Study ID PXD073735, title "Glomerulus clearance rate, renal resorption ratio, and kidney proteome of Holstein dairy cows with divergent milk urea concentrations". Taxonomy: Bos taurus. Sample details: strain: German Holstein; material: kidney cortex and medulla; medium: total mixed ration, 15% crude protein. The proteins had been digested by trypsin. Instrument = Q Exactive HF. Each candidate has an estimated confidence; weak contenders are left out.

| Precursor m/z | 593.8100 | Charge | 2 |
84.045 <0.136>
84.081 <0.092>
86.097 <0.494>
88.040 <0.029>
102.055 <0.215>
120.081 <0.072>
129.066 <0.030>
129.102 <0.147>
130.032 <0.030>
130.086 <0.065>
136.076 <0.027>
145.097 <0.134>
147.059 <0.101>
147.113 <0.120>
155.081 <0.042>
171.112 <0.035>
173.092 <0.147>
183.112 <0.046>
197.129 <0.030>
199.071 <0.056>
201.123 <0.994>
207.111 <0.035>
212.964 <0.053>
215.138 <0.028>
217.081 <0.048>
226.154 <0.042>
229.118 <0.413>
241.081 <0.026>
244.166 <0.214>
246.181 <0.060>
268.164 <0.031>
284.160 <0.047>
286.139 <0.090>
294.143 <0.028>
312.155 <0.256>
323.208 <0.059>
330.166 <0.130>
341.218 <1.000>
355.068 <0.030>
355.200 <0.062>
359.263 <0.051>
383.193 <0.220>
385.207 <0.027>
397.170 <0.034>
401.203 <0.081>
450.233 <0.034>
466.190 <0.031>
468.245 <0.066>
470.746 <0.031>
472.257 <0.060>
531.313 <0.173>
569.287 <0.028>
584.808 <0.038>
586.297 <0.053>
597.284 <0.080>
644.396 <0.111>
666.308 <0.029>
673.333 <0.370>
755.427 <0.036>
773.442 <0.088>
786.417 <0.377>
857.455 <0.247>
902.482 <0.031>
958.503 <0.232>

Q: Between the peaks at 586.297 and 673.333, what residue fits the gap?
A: A residue mass of 87.032, that of serine (S), matches the observed gap of 87.036.

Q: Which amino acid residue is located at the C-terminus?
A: The residue is lysine (K).

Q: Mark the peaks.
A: {"84.081": "immonium K-NH3", "86.097": "immonium L/I", "88.040": "a1", "129.102": "y1-H2O", "130.086": "y1-NH3", "145.097": "internal TA-CO", "147.113": "y1", "155.081": "internal TA-H2O", "173.092": "internal TA", "197.129": "internal LT-H2O", "201.123": "a2", "215.138": "internal LT", "226.154": "y2-H2O", "229.118": "b2", "244.166": "y2", "312.155": "b3-H2O", "323.208": "y3-H2O", "330.166": "b3", "341.218": "y3", "383.193": "b4-H2O", "401.203": "b4", "470.746": "y9-H2O^2+", "472.257": "y4", "584.808": "parent-H2O^2+", "586.297": "y5", "673.333": "y6", "786.417": "y7", "857.455": "y8", "958.503": "y9"}

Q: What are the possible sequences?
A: DLTALSNMPPK
Conf.: high, 99%